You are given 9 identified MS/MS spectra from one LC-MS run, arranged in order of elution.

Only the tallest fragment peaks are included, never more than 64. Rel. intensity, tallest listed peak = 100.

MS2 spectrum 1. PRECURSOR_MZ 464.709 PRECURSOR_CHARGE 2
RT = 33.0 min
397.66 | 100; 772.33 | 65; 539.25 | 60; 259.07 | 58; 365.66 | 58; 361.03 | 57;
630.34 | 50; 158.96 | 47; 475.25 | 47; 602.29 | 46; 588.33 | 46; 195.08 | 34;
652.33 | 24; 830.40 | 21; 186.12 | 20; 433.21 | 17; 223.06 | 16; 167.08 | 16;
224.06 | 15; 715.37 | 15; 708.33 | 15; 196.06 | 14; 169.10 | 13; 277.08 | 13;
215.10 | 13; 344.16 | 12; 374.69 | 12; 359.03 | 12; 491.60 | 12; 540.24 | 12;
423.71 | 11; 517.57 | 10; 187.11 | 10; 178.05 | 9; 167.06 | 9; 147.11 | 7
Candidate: EM[Oxidation]ISSM[Oxidation]AK
Posterior probability: 0.90
Mods: oxidation on M2 and oxidation on M6 | Species: Bdellovibrio bacteriovorus
Assignments: y1 +K (147.11); y5 (539.25); y6 +I (652.33); b2 +EM[Oxidation] (277.08); y5-CH4SO (475.25); y6-CH4SO (588.33); b2-H2O (259.07)

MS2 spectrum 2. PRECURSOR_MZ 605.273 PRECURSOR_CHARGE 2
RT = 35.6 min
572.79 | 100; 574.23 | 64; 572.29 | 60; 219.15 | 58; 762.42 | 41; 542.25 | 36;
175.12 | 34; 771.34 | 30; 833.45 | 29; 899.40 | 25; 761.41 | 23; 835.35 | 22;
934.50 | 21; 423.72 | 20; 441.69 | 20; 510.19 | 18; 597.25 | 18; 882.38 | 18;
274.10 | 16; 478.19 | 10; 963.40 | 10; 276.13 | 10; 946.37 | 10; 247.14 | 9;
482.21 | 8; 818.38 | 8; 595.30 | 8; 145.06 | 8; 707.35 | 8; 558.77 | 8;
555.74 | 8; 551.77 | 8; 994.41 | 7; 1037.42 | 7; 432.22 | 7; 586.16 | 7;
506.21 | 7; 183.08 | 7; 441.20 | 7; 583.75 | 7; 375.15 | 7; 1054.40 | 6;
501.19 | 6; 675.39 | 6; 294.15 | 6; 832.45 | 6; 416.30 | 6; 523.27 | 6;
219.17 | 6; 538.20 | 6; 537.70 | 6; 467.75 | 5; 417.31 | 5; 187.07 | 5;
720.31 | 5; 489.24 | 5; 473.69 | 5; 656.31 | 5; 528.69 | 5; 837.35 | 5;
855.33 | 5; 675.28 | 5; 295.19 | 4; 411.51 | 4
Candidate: VFQDAM[Oxidation]AHM[Oxidation]K
Posterior probability: 0.90
Mods: oxidation on M6 and oxidation on M9 | Species: Bdellovibrio bacteriovorus
Assignments: y2 +M[Oxidation]K (294.15); y6 (720.31); y7 +D (835.35); y8 +Q (963.40); y8++ (482.21); y9++ +F (555.74); b2 +VF (247.14); y7-CH4SO (771.34); y8-CH4SO (899.40); y8-NH3 (946.37); y8-NH3++ (473.69); a2 (219.15)
Likely also present: SGETASEELRK (2+, m/z 603.80): b2 (145.06); b3 (274.10); b4 (375.15); y3 (416.30); y6 (761.41); y7 (832.45)

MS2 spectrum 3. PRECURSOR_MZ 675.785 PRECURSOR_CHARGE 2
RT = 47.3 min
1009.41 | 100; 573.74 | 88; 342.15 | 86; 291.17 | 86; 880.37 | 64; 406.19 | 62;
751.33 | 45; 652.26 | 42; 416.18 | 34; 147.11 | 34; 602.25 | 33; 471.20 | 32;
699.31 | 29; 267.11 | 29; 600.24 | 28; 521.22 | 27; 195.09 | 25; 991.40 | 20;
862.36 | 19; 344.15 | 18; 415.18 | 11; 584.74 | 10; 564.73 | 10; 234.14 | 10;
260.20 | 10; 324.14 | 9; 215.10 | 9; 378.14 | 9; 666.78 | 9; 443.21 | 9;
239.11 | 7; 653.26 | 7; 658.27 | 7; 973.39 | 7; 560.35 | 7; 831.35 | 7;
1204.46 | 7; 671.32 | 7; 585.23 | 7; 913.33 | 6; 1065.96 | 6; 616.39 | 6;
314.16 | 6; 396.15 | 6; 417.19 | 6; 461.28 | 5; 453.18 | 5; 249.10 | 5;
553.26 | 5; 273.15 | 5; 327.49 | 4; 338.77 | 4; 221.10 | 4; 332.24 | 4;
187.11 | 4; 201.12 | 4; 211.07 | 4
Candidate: FGHEEVMDDGSK
Posterior probability: 0.99
Mods: none | Species: Bdellovibrio bacteriovorus
Assignments: y1 +K (147.11); y2 +S (234.14); y3 +G (291.17); y4 +D (406.19); y5 +D (521.22); y6 +M (652.26); y7 +V (751.33); y8 +E (880.37); y9 +E (1009.41); y10++ +H (573.74); y11++ +G (602.25); b3 +FGH (342.15); b4 +E (471.20); b5 +E (600.24); b6 +V (699.31); b11 (1204.46); y3-H2O (273.15); y8-H2O (862.36); y9-H2O (991.40); y10-H2O++ (564.73); b3-H2O (324.14); a3 (314.16); a4 (443.21); a6 (671.32); precursor-H2O++ (666.78); internal-GH (195.09); internal-HE-CO (239.11); internal-HE-H2O (249.10); internal-HE (267.11); internal-HEE-H2O (378.14); internal-HEE (396.15)

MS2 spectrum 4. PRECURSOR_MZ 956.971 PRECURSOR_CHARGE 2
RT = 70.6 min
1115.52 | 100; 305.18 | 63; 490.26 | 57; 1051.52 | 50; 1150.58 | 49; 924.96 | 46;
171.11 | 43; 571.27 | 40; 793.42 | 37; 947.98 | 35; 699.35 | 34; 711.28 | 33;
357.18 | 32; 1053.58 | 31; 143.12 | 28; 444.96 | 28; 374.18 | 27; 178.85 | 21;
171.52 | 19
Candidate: AVVDAGWVGHGM[Oxidation]QVGQTGK
Posterior probability: 0.90
Mods: oxidation on M12
Assignments: y3 +TGK (305.18); y5 +GQ (490.26); y11 (1115.52); b2 +AV (171.11); b7 (699.35); y11-CH4SO (1051.52); a2 (143.12); precursor-CH4SO++ (924.96)

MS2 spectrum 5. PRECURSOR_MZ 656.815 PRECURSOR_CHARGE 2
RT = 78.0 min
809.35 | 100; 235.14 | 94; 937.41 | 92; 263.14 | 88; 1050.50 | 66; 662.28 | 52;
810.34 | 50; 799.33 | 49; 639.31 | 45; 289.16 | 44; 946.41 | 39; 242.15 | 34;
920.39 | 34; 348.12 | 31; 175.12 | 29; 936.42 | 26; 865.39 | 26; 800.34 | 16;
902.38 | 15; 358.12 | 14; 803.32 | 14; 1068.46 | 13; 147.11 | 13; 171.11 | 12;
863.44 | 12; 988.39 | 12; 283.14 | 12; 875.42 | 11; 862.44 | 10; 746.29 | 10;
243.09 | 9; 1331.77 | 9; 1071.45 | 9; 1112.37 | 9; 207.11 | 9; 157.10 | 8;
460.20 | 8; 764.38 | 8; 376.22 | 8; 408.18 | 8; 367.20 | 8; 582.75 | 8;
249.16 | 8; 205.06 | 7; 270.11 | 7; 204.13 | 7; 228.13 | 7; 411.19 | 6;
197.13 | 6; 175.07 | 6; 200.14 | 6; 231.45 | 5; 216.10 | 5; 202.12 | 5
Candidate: VYIQFNSGDNR
Posterior probability: 0.99
Mods: none | Species: Bdellovibrio bacteriovorus
Assignments: y1 +R (175.12); y2 +N (289.16); y6 (662.28); y7 +F (809.35); y8 +Q (937.41); y9 +I (1050.50); b2 +VY (263.14); b3 +I (376.22); y8-H2O++ (460.20); a2 (235.14); internal-IQ (242.15)

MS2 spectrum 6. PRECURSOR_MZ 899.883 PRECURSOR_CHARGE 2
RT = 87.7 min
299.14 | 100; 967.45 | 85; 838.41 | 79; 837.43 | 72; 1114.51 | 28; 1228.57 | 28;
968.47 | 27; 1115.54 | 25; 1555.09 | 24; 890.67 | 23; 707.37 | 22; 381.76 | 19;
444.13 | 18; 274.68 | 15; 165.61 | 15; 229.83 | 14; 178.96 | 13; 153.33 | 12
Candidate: YYEDNFEMTTQTTR
Posterior probability: 0.90
Mods: none | Species: Bdellovibrio bacteriovorus
Assignments: y6 (707.37); y7 +M (838.41); y8 +E (967.45); y9 +F (1114.51); y10 +N (1228.57); a2 (299.14)

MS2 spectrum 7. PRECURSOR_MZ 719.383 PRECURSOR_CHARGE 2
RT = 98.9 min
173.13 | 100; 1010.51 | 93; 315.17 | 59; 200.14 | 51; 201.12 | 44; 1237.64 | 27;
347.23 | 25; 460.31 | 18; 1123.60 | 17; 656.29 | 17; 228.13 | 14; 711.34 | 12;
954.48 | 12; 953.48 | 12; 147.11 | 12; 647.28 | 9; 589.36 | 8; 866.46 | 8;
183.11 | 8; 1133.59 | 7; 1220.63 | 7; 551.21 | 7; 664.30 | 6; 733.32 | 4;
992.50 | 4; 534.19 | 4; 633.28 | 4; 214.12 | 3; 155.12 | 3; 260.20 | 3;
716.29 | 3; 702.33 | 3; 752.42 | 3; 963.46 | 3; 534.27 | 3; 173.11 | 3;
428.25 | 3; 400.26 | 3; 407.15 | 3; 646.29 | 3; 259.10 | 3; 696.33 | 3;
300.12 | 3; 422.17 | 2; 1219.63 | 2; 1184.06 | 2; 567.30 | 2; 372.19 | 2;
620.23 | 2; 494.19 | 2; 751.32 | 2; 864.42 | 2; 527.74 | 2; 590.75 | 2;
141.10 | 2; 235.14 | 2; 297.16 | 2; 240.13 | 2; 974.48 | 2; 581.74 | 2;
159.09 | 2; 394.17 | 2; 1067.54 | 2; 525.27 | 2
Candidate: TVNIGSNYEISIK
Posterior probability: 0.99
Mods: none | Species: Bdellovibrio bacteriovorus
Assignments: y1 +K (147.11); y2 +I (260.20); y3 +S (347.23); y4 +I (460.31); y5 +E (589.36); y6 +Y (752.42); y7 +N (866.46); y9 +GS (1010.51); y10 +I (1123.60); y11 +N (1237.64); b2 +TV (201.12); b3 +N (315.17); b4 +I (428.25); y9-H2O (992.50); y11-H2O (1219.63); b2-H2O (183.11); b3-H2O (297.16); a2 (173.13); a4 (400.26); internal-NI-CO (200.14); internal-VN (214.12); internal-NI (228.13); internal-GSN (259.10); internal-NIGS (372.19); internal-NYE (407.15); internal-GSNY (422.17); internal-SNYE (494.19)

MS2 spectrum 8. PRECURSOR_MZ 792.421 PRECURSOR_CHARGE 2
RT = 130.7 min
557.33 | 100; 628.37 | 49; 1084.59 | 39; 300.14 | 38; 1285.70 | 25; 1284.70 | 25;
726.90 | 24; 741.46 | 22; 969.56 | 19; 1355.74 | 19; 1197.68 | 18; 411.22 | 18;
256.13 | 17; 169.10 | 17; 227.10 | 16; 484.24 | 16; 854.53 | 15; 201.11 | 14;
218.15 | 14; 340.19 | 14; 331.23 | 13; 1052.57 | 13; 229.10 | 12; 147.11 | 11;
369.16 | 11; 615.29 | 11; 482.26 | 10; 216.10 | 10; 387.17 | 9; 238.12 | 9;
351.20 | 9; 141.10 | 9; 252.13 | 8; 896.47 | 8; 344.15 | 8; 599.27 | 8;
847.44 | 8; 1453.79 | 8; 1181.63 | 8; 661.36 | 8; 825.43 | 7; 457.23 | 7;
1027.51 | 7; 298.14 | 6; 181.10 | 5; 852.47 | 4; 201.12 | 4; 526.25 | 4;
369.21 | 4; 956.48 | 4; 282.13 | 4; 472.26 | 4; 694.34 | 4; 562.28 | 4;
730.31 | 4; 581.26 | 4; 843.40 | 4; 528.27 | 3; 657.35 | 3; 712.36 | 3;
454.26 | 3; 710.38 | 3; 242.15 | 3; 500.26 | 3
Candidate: MPASLDDLLAPELAK
Posterior probability: 0.99
Mods: none | Species: Bdellovibrio bacteriovorus
Assignments: y1 +K (147.11); y2 +A (218.15); y3 +L (331.23); y5 +PE (557.33); y6 +A (628.37); y7 +L (741.46); y8 +L (854.53); y9 +D (969.56); y10 +D (1084.59); y11 +L (1197.68); y12 +S (1284.70); y13 +A (1355.74); y14++ +P (726.90); b2 +MP (229.10); b3 +A (300.14); b4 +S (387.17); b5 +L (500.26); b6 +D (615.29); b7 +D (730.31); b8 +L (843.40); b9 +L (956.48); b10 +A (1027.51); y2-NH3 (201.12); b3-H2O (282.13); b4-H2O (369.16); a2 (201.11); a5 (472.26); internal-PA-CO (141.10); internal-PA (169.10); internal-PE (227.10); internal-PAS-H2O (238.12); internal-PAS (256.13); internal-APE (298.14); internal-PEL (340.19); internal-LDD (344.15); internal-PASL (369.21); internal-LAPE (411.22); internal-LDDL (457.23); internal-PASLD (484.24); internal-PASLDD (599.27); y12 M+1 (1285.70)

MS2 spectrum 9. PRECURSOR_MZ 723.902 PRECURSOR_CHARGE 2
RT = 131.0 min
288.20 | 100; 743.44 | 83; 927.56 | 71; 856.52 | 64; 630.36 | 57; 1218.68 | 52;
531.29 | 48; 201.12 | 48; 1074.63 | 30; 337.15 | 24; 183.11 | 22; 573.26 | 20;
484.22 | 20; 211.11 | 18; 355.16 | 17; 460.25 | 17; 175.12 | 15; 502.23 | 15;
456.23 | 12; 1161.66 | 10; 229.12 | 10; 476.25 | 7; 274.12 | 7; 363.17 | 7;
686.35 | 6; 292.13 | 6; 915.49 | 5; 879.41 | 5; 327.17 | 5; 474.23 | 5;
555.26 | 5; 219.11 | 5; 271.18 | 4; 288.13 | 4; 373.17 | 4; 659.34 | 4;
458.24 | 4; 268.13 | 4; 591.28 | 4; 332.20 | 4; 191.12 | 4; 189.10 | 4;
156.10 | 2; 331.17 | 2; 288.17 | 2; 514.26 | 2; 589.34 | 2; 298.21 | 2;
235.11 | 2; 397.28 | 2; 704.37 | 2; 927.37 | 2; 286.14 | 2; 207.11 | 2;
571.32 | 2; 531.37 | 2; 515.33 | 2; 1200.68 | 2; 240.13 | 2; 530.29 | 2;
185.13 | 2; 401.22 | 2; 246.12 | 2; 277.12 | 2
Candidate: EVGSFALLVAGDLR
Posterior probability: 0.99
Mods: none | Species: Bdellovibrio bacteriovorus
Assignments: y1 +R (175.12); y2 +L (288.20); y4 +GD (460.25); y5 +A (531.29); y6 +V (630.36); y7 +L (743.44); y8 +L (856.52); y9 +A (927.56); y10 +F (1074.63); y11 +S (1161.66); y12 +G (1218.68); b2 +EV (229.12); b3 +G (286.14); b4 +S (373.17); b6 +FA (591.28); y2-NH3 (271.18); y5-NH3 (514.26); y12-H2O (1200.68); b2-H2O (211.11); b3-H2O (268.13); b4-H2O (355.16); b5-H2O (502.23); b6-H2O (573.26); b7-H2O (686.35); a2 (201.12); internal-AL (185.13); internal-FA-CO (191.12); internal-SF-CO (207.11); internal-FA (219.11); internal-SF (235.11); internal-GSF-H2O (274.12); internal-GSF (292.13); internal-ALL (298.21); internal-FAL (332.20); internal-GSFA (363.17); internal-ALLV (397.28)

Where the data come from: Conditions of this sample: organism: Bdellovibrio bacteriovorus; material: cells; extract: whole cell extract; method: Q Exactive, HCD, 120 min gradient. Digestion of the proteins employed trypsin. The peptide ions were fragmented by HCD.